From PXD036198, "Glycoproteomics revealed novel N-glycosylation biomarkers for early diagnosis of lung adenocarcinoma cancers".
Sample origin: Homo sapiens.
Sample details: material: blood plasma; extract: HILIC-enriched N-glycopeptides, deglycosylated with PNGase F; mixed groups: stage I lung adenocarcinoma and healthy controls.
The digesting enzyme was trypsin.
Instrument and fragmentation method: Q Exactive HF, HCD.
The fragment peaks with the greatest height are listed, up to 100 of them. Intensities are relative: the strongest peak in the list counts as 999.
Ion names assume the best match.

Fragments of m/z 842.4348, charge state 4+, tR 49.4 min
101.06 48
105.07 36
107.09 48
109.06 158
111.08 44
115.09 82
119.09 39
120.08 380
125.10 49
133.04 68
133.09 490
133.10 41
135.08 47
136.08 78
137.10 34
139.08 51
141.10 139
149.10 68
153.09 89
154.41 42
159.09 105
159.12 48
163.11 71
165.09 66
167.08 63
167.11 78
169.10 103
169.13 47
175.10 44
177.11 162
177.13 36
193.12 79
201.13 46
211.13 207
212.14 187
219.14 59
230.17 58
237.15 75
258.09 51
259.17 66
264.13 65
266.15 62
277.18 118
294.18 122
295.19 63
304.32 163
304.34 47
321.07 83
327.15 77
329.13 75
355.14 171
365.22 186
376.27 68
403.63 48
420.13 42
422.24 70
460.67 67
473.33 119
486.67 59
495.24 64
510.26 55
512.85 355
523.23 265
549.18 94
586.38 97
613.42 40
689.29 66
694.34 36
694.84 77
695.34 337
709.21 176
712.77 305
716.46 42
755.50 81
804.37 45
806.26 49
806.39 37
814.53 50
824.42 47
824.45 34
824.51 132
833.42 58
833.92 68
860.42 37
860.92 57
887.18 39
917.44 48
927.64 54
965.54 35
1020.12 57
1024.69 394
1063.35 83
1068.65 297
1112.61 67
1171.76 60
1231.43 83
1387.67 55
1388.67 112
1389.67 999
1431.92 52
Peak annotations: 120.08 (F immonium), 133.04 (a1), 230.17 (tag ion), 266.15 (PAP internal), 294.18 (PPV internal), 321.07 (b2), 329.13 (C[Carbamidomethyl]PA internal), 355.14 (C[Carbamidomethyl]PP internal), 365.22 (APPV internal), 376.27 (y1), 420.13 (b3), 422.24 (PPVAG internal), 473.33 (y2), 512.85 (y5++), 523.23 (PPC[Carbamidomethyl]PA internal), 549.18 (b4), 586.38 (y6++), 709.21 (b5), 712.77 (y16+++), 716.46 (y8++), 806.26 (b6), 927.64 (y4), 1020.12 (y15++), 1024.69 (y5), 1063.35 (b8), 1068.65 (y16++), 1171.76 (y6), 1231.43 (b10), 1431.92 (y8)
Proposed sequence: C[Carbamidomethyl]C[Carbamidomethyl]VEC[Carbamidomethyl]PPC[Carbamidomethyl]PAPPVAGPSVFLFPPK[TMT6plex]PK[TMT6plex]
Chance of being right: 0.99
Next best: nothing close
Mods: carbamidomethylation on C1, carbamidomethylation on C2, carbamidomethylation on C5, carbamidomethylation on C8, a TMT 6/10/11-plex tag on K24 and a TMT 6/10/11-plex tag on K26
Molecular formula: C148[13C]8H242N34[15N]2O38S4
Monoisotopic mass: 3365.7203 Da
Mass error: -3.0 ppm
Share of listed intensity explained: 38%
Bond coverage: 14 of 25
Organism: Homo sapiens
Order taken from the database: P7-C8, P9-A10, P12-V18, F19-L20, P23-K24